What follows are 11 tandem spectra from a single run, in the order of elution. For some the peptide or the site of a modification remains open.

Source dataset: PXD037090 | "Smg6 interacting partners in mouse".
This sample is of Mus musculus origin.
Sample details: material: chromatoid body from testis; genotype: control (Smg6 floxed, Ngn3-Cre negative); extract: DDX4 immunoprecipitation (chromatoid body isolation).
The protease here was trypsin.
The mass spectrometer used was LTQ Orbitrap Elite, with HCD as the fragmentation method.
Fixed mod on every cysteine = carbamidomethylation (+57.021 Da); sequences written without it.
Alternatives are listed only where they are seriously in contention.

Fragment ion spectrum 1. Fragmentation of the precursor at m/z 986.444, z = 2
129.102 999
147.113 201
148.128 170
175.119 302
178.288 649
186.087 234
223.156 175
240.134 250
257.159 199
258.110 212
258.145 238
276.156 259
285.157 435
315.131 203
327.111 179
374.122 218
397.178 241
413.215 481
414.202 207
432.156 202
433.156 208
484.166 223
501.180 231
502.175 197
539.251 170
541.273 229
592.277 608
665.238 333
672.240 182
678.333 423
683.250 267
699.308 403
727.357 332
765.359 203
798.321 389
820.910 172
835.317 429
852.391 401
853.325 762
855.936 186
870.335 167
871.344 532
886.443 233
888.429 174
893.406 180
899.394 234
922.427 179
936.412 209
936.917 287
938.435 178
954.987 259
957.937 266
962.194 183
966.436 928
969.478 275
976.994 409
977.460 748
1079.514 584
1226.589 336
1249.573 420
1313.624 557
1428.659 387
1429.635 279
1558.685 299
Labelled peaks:
147.113	y1 +K
276.156	y2 +E
413.215	y3 +H
541.273	y4 +Q
678.333	y5 +H
765.359	y6 +S
852.391	y7 +S
966.436	y8 +N
1079.514	y9 +I
1226.589	y10 +F
1313.624	y11 +S
1428.659	y12 +D
936.412	y16²⁺
285.157	b3 +VGQ
414.202	b4 +E
1558.685	b14
258.145	y2-H2O
899.394	y15-NH3²⁺
397.178	b4-NH3
129.102	a2
257.159	a3
315.131	internal-GQE
374.122	internal-EED
502.175	internal-QEED
936.917	y16²⁺ isotope
Possible peptides:
- VGQEEDSFINSSHQHEK via the M+1 peak | very high, 99%
Explained intensity: 43%
Cleavages seen: 15 of 16
Protein's organism: Mus musculus
Order taken from the database: G2-Q3

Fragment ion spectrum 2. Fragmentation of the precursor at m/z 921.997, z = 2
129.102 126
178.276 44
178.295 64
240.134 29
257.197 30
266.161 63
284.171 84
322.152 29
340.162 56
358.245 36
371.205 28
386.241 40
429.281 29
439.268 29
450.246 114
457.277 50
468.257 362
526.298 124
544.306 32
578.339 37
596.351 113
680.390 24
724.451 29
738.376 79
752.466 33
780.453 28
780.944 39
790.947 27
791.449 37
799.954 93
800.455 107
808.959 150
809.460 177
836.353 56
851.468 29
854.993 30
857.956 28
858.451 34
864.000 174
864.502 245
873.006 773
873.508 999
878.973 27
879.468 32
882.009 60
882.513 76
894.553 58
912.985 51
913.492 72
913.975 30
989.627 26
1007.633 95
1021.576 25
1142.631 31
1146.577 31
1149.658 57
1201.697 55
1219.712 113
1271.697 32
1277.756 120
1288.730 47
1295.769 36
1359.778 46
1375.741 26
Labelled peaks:
284.171	y2 +HK
371.205	y3 +S
468.257	y4 +P
596.351	y5 +K
724.451	y6 +K
894.553	y8 +GL
1007.633	y9 +L
1219.712	y11 +PD
857.956	y16²⁺
386.241	b4
457.277	b5 +A
836.353	b8 +S[Phospho]PD
1375.741	b13
129.102	y1-H2O
266.161	y2-H2O
450.246	y4-H2O
578.339	y5-H2O
989.627	y9-H2O
1201.697	y11-H2O
1288.730	y12-H3PO4
1359.778	y13-H3PO4
680.390	y13-H3PO4²⁺
780.453	y15-H3PO4²⁺
808.959	y16-H3PO4²⁺
439.268	b5-H2O
526.298	b6-H3PO4
738.376	b8-H3PO4
851.468	b9-H3PO4
1021.576	b11-H3PO4
1149.658	b12-H3PO4
1277.756	b13-H3PO4
799.954	b16-H3PO4²⁺
358.245	a4
429.281	a5
873.006	prec-H3PO4²⁺
912.985	prec-H2O²⁺
913.492	prec-NH3²⁺
257.197	internal-KK
322.152	internal-PSH
800.455	b16-H3PO4²⁺ isotope
809.460	y16-H3PO4²⁺ isotope
858.451	y16²⁺ isotope
873.508	prec-H3PO4²⁺ isotope
Possible peptides:
- KGSLAS[Phospho]PDLGLKKPSHK | very high, 98%
Explained intensity: 80%
Cleavages seen: 11 of 16
Protein's organism: Mus musculus
Order taken from the database: G2-L4, P7-D8, G10-L11, H16-K17

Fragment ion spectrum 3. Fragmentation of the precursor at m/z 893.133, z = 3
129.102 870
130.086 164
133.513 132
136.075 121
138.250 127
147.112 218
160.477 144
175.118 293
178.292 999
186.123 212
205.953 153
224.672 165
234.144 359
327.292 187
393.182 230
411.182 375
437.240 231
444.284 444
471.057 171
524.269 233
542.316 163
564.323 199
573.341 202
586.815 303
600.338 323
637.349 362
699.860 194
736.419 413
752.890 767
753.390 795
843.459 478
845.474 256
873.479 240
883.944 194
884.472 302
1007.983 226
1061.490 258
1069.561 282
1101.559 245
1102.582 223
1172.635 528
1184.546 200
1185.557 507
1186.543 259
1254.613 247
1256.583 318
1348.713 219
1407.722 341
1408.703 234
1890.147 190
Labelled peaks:
147.112	y1 +K
234.144	y2 +S
444.284	y4 +PL
843.459	y8
1069.561	y10 +PE
1407.722	y14
752.890	y15²⁺ +P
411.182	b3 +LCH
524.269	b4 +L
637.349	b5 +L
736.419	b6 +V
873.479	b7 +H
437.240	b7²⁺
1172.635	b10 +VEA
586.815	b10²⁺
129.102	y1-H2O
130.086	y1-NH3
1348.713	b12-H2O
753.390	y15²⁺ isotope
Possible peptides:
- LCHLLVHVEAPPGPSPEPSSQPLSK via the M+1 peak | very high, 99%
Explained intensity: 50%
Cleavages seen: 12 of 24
Protein's organism: Mus musculus
Order taken from the database: L1-H3, V8-A10, P12-S15, P16-E17, P18-Q21, P22-L23

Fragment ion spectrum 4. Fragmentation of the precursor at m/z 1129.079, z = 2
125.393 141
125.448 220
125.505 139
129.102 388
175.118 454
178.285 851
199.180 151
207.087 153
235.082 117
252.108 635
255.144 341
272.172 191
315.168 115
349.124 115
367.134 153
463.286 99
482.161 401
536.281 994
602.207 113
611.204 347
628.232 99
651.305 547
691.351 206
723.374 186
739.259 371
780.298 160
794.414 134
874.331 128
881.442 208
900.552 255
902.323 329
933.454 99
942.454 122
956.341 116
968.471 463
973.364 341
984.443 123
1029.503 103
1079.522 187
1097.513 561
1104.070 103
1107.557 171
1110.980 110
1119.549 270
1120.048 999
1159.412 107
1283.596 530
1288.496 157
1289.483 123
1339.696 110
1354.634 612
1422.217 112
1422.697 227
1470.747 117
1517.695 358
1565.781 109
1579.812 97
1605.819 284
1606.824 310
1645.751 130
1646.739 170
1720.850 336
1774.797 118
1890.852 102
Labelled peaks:
175.118	y1 +R
272.172	y2 +P
536.281	y4 +TY
651.305	y5 +D
984.443	y8 +FAD
1097.513	y9 +I
1565.781	y13
691.351	b5
933.454	b7 +NQ
1605.819	b13
1720.850	b14 +D
255.144	y2-NH3
1079.522	y9-H2O
1029.503	b8-NH3
794.414	b13-H2O²⁺
1119.549	prec-H2O²⁺
1120.048	prec-NH3²⁺
1606.824	b13 isotope
Possible peptides:
- YKRNENQLIIFADDTYPR via the M+1 peak | high, 90%
Explained intensity: 38%
Cleavages seen: 8 of 17
Protein's organism: Mus musculus
Order taken from the database: Y1-E5, N6-Q7, F11-D13, T15-Y16

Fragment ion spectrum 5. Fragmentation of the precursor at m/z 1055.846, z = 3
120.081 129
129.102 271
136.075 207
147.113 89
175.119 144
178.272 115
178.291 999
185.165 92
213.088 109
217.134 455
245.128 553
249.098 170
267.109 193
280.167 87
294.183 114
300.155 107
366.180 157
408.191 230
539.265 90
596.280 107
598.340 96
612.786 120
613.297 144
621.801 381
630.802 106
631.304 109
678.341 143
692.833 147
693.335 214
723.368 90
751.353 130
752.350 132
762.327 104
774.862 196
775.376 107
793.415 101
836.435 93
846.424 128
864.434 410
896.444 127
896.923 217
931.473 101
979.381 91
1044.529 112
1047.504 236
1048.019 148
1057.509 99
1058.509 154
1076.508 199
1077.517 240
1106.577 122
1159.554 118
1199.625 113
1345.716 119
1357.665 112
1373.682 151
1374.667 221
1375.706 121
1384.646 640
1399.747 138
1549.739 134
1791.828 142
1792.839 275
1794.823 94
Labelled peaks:
147.113	y1 +K
294.183	y2 +F
1384.646	y12
692.833	y12²⁺
1791.828	y15 +PFY
267.109	b2 +EH
366.180	b3 +V
751.353	b6 +TFH
864.434	b7 +L
1076.508	b9 +PD
630.802	b11²⁺ +PS
1373.682	b12 +I
129.102	y1-H2O
249.098	b2-H2O
596.280	b5-H2O
846.424	b7-H2O
1058.509	b9-H2O
621.801	b11-H2O²⁺
678.341	b12-H2O²⁺
836.435	a7
408.191	internal-PFY
120.081	imm. F
136.075	imm. Y
631.304	b11²⁺ isotope
693.335	y12²⁺ isotope
752.350	b6 isotope
1077.517	b9 isotope
1792.839	y15 isotope
Possible peptides:
- EHVTFHLPDPSIPFYPEDNQEHAGIFK via the M+1 peak | high, 90%
Explained intensity: 47%
Cleavages seen: 10 of 26
Protein's organism: Mus musculus
Order taken from the database: E1-H2, T4-H6, P8-D9, P10-S11, P13-Y15, P16-I25

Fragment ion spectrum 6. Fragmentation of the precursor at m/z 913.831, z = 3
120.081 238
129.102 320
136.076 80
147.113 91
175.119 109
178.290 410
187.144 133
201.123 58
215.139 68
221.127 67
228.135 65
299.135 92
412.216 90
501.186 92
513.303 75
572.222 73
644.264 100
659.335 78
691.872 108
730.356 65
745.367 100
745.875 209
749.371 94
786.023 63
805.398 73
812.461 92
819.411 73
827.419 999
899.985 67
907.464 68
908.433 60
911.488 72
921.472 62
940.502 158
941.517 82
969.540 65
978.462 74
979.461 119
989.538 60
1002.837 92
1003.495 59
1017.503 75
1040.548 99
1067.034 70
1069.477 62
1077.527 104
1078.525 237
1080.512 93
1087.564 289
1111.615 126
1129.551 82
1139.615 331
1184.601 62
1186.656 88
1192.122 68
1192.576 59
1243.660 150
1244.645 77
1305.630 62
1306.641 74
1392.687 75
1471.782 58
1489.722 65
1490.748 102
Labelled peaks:
175.119	y1 +R
659.335	y6
827.419	y8 +PA
940.502	y9 +I
1087.564	y10 +F
1243.660	y12 +GV
1471.782	y14 +DL
215.139	b2 +TI
1040.548	b9
1139.615	b10 +V
691.872	b12²⁺ +KD
899.985	b16²⁺
187.144	a2
1111.615	a10
120.081	imm. F
Possible peptides:
- TINQIRQDAVKDLGVFIPAPMAQGR via the M+1 peak | very high, 99%
Explained intensity: 39%
Cleavages seen: 11 of 24
Protein's organism: Mus musculus
Order taken from the database: T1-I2, N3-A9, G14-V15, P18-A19, P20-G24

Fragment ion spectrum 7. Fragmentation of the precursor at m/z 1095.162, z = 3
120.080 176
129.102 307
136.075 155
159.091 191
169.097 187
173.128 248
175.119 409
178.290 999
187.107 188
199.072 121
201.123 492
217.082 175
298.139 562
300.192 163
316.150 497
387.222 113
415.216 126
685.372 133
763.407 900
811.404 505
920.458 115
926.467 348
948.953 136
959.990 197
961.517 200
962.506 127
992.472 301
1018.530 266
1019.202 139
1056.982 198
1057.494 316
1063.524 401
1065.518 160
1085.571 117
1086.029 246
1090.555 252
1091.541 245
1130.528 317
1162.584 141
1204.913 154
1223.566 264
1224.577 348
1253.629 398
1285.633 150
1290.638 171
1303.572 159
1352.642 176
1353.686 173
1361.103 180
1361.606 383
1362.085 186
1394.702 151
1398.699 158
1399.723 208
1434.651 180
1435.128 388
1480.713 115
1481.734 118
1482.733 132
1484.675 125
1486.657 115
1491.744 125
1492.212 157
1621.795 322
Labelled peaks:
175.119	y1 +R
763.407	y6
926.467	y7 +Y
1063.524	y8 +H
1162.584	y9 +V
1290.638	y10 +Q
1621.795	y13 +PYA
811.404	y13²⁺
920.458	y15²⁺ +SM
948.953	y16²⁺ +G
992.472	y17²⁺ +S
1056.982	y18²⁺ +E
1130.528	y19²⁺ +F
1223.566	y20²⁺ +W
1303.572	y21²⁺ +C
1361.103	y22²⁺ +D
1434.651	y23²⁺ +F
187.107	b2 +VS
316.150	b3 +E
415.216	b4 +V
169.097	b2-H2O
298.139	b3-H2O
387.222	a4
199.072	internal-SE-H2O
217.082	internal-SE
120.080	imm. F
136.075	imm. Y
159.091	imm. W
1361.606	y22²⁺ isotope
Possible peptides:
- VSEVFDCWFESGSMPYAQVHYPFESKR via the M+1 peak | very high, 99%
Explained intensity: 50%
Cleavages seen: 18 of 26
Protein's organism: Mus musculus
Order taken from the database: V1-S2, S13-M14, P15-A17, P22-K26

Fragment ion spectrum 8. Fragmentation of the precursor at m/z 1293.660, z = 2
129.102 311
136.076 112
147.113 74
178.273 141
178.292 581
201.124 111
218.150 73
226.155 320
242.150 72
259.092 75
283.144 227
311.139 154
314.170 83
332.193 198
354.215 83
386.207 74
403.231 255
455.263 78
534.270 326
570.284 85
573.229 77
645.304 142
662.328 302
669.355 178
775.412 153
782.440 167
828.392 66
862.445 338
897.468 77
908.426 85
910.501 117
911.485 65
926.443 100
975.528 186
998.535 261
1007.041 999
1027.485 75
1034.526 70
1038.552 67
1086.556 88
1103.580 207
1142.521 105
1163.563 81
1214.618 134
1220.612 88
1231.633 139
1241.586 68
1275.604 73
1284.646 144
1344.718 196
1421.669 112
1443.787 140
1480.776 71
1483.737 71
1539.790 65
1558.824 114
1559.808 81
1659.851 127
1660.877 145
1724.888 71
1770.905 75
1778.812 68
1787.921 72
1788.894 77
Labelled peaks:
147.113	y1 +K
218.150	y2 +A
332.193	y3 +N
403.231	y4 +A
534.270	y5 +M
662.328	y6 +Q
775.412	y7 +I
862.445	y8 +S
975.528	y9 +L
1103.580	y10 +Q
1231.633	y11 +Q
1344.718	y12 +L
1443.787	y13 +V
1558.824	y14 +D
1659.851	y15 +T
1787.921	y16 +Q
1007.041	y18²⁺ +PK
311.139	b2 +FY
573.229	b4 +FD
926.443	b7 +PKQ
1027.485	b8 +T
1142.521	b9 +D
1241.586	b10 +V
129.102	y1-H2O
201.124	y2-NH3
386.207	y4-NH3
645.304	y6-NH3
1086.556	y10-NH3
1214.618	y11-NH3
1770.905	y16-NH3
998.535	y18-NH3²⁺
908.426	b7-H2O
283.144	a2
1284.646	prec-NH3²⁺
226.155	internal-PK
242.150	internal-LQ
354.215	internal-PKQ
455.263	internal-PKQT
570.284	internal-PKQTD
669.355	internal-PKQTDV
136.076	imm. Y
Possible peptides:
- FYFDPKQTDVLQQLSIQMANAK via the M+1 peak | very high, 99%
Explained intensity: 74%
Cleavages seen: 18 of 21
Protein's organism: Mus musculus
Order taken from the database: F1-Y2, F3-D4, P5-K6

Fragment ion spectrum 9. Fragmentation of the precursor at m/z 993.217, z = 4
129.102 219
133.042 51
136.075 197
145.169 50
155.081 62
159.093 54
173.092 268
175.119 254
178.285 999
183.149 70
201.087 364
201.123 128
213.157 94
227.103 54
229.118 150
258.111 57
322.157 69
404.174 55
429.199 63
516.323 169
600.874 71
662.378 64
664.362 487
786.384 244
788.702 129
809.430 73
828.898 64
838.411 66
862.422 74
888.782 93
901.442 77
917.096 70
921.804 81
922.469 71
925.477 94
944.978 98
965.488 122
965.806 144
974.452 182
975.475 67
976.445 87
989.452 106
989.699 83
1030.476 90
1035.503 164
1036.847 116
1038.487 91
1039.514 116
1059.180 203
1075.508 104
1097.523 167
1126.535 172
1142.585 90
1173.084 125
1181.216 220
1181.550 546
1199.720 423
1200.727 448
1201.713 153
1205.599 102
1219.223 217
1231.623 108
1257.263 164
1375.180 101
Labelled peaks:
175.119	y1 +R
664.362	y12²⁺
944.978	y17²⁺
1173.084	y21²⁺
921.804	y24³⁺ +FRD
1035.503	y27³⁺ +PDE
1059.180	y28³⁺ +A
1097.523	y29³⁺ +D
1126.535	y30³⁺ +S
1219.223	y32³⁺ +DY
201.087	b2 +AE
429.199	b4 +ID
173.092	a2
136.075	imm. Y
Possible peptides:
- AEIDYSDAPDEFRDPLMDTLMTDPVRLPSGTVMDR via the M+1 peak | high, 90%
Explained intensity: 29%
Cleavages seen: 12 of 34
Order taken from the database: A1-E2, P9-E11, F12-D14, P15-D18, T19-D23, P24-D34

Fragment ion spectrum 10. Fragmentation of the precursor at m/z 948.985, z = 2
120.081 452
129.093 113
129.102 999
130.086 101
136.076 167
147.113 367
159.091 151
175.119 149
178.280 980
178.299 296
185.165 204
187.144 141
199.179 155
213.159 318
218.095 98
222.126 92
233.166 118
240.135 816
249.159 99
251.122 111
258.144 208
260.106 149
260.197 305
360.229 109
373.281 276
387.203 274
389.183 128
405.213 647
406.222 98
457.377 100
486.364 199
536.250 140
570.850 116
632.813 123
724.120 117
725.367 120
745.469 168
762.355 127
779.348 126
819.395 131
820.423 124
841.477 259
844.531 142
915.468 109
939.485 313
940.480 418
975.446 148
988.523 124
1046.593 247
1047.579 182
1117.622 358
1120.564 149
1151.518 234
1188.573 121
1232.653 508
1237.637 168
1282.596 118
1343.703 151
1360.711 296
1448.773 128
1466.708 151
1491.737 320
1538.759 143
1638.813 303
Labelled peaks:
147.113	y1 +K
260.197	y2 +L
373.281	y3 +L
486.364	y4 +L
745.469	y6 +MQ
844.531	y7 +V
1046.593	y9 +SD
1117.622	y10 +A
1232.653	y11 +D
1360.711	y12 +Q
1491.737	y13 +M
1638.813	y14 +F
258.144	b2 +EK
405.213	b3 +F
536.250	b4 +M
779.348	b6 +QD
1151.518	b10
762.355	b13²⁺ +MQL
129.102	y1-H2O
130.086	y1-NH3
1343.703	y12-NH3
240.135	b2-H2O
387.203	b3-H2O
939.485	prec-H2O²⁺
260.106	internal-MQ
120.081	imm. F
Possible peptides:
- EKFMQDASDVMQLLLK via the M+1 peak | very high, 99%
Explained intensity: 56%
Cleavages seen: 12 of 15
Protein's organism: Mus musculus
Order taken from the database: E1-K2, S8-D9, M11-Q12

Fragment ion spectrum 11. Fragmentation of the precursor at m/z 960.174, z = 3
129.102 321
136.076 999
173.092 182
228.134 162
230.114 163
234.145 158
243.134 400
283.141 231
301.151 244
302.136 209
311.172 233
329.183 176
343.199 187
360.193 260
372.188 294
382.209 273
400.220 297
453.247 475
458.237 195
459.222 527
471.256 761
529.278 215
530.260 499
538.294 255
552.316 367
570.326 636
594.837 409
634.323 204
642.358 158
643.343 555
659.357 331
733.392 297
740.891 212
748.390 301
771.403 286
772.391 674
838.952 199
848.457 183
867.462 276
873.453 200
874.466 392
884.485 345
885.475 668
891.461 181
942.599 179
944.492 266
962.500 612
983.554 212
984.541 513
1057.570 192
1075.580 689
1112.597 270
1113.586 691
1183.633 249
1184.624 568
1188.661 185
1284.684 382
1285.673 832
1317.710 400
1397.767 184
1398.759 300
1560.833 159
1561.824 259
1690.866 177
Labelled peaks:
234.145	y2 +SK
459.222	y5 +GN[Ammonia-loss]A
230.114	y5²⁺
530.260	y6 +A
643.343	y7 +L
772.391	y8 +E
885.475	y9 +L
984.541	y10 +V
1113.586	y11 +E
1184.624	y12 +A
1285.673	y13 +T
1398.759	y14 +L
1561.824	y15 +Y
1690.866	y16 +E
228.134	b3 +VGA
329.183	b4 +T
400.220	b5 +A
471.256	b6 +A
570.326	b7 +V
733.392	b8 +Y
891.461	b10 +SA
962.500	b11 +A
1075.580	b12 +I
1188.661	b13 +L
1317.710	b14 +E
867.462	y9-H2O
311.172	b4-H2O
382.209	b5-H2O
453.247	b6-H2O
552.316	b7-H2O
873.453	b10-H2O
944.492	b11-H2O
1057.570	b12-H2O
129.102	a2
173.092	internal-AT
243.134	internal-LE
301.151	internal-GATA
302.136	internal-TAE
343.199	internal-TAAV
136.076	imm. Y
Possible peptides:
- VGATAAVYSAAILEYLTAEVLELAGN[Ammonia-loss]ASK | moderate, 70%